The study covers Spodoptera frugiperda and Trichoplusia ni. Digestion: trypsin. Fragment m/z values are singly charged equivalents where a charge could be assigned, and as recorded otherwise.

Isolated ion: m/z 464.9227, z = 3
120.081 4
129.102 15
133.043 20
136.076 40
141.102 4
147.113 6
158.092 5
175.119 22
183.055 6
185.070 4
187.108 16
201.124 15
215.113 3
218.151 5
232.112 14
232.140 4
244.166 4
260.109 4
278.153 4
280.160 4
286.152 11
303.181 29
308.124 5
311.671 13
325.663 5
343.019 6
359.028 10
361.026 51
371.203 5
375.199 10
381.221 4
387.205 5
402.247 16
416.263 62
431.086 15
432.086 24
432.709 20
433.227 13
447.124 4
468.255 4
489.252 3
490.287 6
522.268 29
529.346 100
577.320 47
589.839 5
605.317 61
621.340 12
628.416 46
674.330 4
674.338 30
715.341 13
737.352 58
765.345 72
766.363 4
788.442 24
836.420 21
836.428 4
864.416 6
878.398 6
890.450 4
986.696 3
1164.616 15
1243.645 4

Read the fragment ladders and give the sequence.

Converting the precursor at m/z 464.9227 (3+) to neutral mass gives 1391.746 Da.

y series, C-terminal end first, starting from the mass of water plus a proton (19.018):
y1 175.119: +156.101 = R
y2 232.140: +57.021 = G
y3 303.181: +71.041 = A
y4 416.263: +113.082 = L/I
y5 529.346: +113.083 = L/I
y6 628.416: +99.070 = V
y7 788.442: +160.026 = C(+57.02)
Subtract the last y ion from the whole peptide (MH+): 604.31 = a gap that this step does not resolve

In the b series, reading runs from the N-terminus and begins at a proton (1.007):
b? 371.203: +370.196 = a gap that this step does not resolve
b? 468.255: +97.052 = P
b? 605.317: +137.062 = H
b? 765.345: +160.028 = C(+57.02)
b? 864.416: +99.071 = V

So far the sequence reads <370.196>PHC(+57.02)VLLAGR, with masses in place of the unread parts. I and L are not distinguished.

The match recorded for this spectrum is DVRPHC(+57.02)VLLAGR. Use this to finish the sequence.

370.196: DVR, 370.196 by calculation
Total: 1391.746 Da calculated, 1391.746 Da from the precursor.

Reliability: very high, 99%
Labelled peaks:
m/z 133.043: imm C(cam)
m/z 158.092: y1-NH3
m/z 175.119: y1
m/z 187.108: a2
m/z 215.113: y2-NH3
m/z 232.112: int. C(+57.02)V-CO
m/z 232.140: y2
m/z 260.109: int. C(+57.02)V
m/z 286.152: y3-NH3
m/z 303.181: y3
m/z 371.203: b3
m/z 416.263: y4
m/z 432.709: b7²⁺
m/z 468.255: b4
m/z 489.252: b8²⁺
m/z 490.287: int. VRPH
m/z 529.346: y5
m/z 577.320: a5
m/z 589.839: y10²⁺
m/z 605.317: b5
m/z 628.416: y6
m/z 737.352: a6
m/z 765.345: b6
m/z 788.442: y7
m/z 836.420: a7
m/z 864.416: b7